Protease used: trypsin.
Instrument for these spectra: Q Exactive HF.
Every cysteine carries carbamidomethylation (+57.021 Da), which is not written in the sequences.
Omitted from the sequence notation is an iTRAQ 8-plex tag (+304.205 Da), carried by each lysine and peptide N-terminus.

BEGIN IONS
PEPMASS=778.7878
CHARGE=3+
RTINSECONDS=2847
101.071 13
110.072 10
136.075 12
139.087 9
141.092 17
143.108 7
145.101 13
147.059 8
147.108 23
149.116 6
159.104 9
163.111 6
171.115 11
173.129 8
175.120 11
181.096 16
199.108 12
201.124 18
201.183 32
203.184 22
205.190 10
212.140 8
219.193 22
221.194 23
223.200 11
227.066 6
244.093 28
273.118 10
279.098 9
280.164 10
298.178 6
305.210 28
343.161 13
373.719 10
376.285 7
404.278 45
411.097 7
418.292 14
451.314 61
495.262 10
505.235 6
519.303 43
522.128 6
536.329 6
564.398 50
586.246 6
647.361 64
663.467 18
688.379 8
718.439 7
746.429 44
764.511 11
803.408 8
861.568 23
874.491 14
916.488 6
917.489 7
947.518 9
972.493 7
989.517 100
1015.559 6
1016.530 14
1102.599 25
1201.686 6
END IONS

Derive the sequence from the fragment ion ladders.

Precursor m/z 778.7878, charge 3+, neutral mass 2333.342 Da.

In the y series, reading runs from the C-terminus and begins at water plus a proton (19.018):
y1 451.314: +432.296 = K(+304.21)
y2 564.398: +113.084 = L/I
y3 663.467: +99.069 = V
y4 764.511: +101.044 = T
y5 861.568: +97.057 = P
Last y ion to whole peptide (MH+): 1472.78 = an unread stretch

b-ion ladder, read starting at the N-terminus, from a single proton (1.007):
b1 404.278: +403.271 = V with the terminal +304.21
b2 519.303: +115.025 = D
b3 647.361: +128.058 = Q
b4 746.429: +99.068 = V
b5 874.491: +128.062 = Q
b6 989.517: +115.026 = D
b7 1102.599: +113.082 = L/I

From b 1102.599, y 861.568 and the neutral mass: 371.19 = an unread stretch

So far the sequence reads VDQVQDL[gap 371.19]PTVLK, with masses in place of the unread parts. Mass does not tell L from I, so L stands for either.

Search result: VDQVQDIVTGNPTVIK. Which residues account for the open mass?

VTGN accounts for the 371.19 gap (calc. 371.180).
Total: 2333.342 Da calculated, 2333.342 Da from the precursor.

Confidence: almost certain, 99%
Fragment matches:
101.071	Q immonium
173.129	int. VT-CO
181.096	int. PT-H2O
199.108	int. PT
201.124	int. VT
244.093	int. DQ
273.118	int. TGN
305.210	tag ion
343.161	int. DQV
376.285	a1
404.278	b1
451.314	y1
519.303	b2
564.398	y2
647.361	b3
663.467	y3
718.439	a4
746.429	b4
764.511	y4
861.568	y5
874.491	b5
972.493	b6-NH3
989.517	b6
1102.599	b7